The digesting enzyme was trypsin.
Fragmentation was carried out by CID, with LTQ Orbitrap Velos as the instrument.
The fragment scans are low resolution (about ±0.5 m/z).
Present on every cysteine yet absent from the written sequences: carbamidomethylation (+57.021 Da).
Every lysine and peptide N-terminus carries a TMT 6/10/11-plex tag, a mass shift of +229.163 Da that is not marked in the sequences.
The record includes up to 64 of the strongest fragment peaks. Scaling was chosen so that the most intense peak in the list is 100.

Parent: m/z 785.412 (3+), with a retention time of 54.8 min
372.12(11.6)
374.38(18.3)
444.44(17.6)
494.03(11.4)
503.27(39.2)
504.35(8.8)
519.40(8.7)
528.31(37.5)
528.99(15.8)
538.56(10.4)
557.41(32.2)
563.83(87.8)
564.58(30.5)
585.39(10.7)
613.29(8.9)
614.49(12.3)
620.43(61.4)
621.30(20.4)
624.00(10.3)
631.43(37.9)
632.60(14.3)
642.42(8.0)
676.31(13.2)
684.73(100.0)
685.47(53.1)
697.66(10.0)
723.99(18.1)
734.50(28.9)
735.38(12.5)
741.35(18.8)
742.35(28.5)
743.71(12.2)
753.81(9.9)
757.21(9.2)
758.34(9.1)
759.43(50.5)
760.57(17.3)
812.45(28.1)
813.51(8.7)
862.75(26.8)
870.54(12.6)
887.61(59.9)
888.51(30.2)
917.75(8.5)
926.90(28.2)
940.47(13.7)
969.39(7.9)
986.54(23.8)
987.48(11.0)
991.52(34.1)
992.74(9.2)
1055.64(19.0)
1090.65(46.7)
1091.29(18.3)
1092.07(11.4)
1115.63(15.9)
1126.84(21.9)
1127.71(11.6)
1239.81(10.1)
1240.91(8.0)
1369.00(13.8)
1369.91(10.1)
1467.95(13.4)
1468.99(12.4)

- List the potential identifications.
  VQQVQQDALEVQQQEQAR (0.99)

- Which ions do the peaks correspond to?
  374.38 is y3 | 444.44 is y7^2 | 494.03 is y8^2 | 503.27 is y4 | 504.35 is y4 isotope | 528.31 is b7^2 | 557.41 is a3 | 563.83 is b8^2 | 585.39 is b3 | 613.29 is y5-H2O | 620.43 is b9^2 | 631.43 is y5 | 632.60 is y5 isotope | 684.73 is b10^2 or b4 | 734.50 is b11^2 | 741.35 is y6-H2O | 742.35 is y6-NH3 | 759.43 is y6 | 760.57 is y6 isotope | 812.45 is b5 | 813.51 is b5 isotope | 862.75 is b13^2 | 870.54 is y7-NH3 | 887.61 is y7 | 888.51 is y7 isotope | 917.75 is b14-H2O^2 | 926.90 is b14^2 | 969.39 is y8-NH3 | 986.54 is y8 | 987.48 is y8 isotope | 1055.64 is b7 | 1090.65 is b17^2 | 1115.63 is y9 | 1126.84 is b8 | 1127.71 is b8 isotope | 1239.81 is b9 | 1240.91 is b9 isotope | 1467.95 is b11 | 1468.99 is b11 isotope